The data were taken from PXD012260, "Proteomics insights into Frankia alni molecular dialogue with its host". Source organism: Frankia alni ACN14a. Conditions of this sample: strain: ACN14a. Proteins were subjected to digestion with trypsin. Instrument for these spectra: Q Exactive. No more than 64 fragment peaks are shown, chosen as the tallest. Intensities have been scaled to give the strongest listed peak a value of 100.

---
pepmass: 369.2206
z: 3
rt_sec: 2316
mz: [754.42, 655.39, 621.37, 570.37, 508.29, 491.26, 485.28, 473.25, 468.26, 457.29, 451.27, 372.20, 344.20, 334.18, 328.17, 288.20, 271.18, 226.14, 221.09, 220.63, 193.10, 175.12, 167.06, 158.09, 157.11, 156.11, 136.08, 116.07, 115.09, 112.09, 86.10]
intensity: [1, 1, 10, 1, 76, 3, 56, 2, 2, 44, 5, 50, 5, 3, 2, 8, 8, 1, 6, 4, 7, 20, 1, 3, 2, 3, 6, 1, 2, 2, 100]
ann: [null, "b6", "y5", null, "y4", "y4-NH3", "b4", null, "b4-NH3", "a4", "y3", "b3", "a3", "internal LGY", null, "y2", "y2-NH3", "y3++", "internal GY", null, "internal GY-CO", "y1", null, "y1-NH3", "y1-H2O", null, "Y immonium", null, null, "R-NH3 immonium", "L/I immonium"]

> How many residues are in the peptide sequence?
9 amino acid residues.

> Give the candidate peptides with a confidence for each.
RTNLLGYLR
ID confidence: 99%

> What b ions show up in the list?
b3, b4 and b6.

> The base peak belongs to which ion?
m/z 86.10: L/I immonium, the immonium ion of leucine or isoleucine.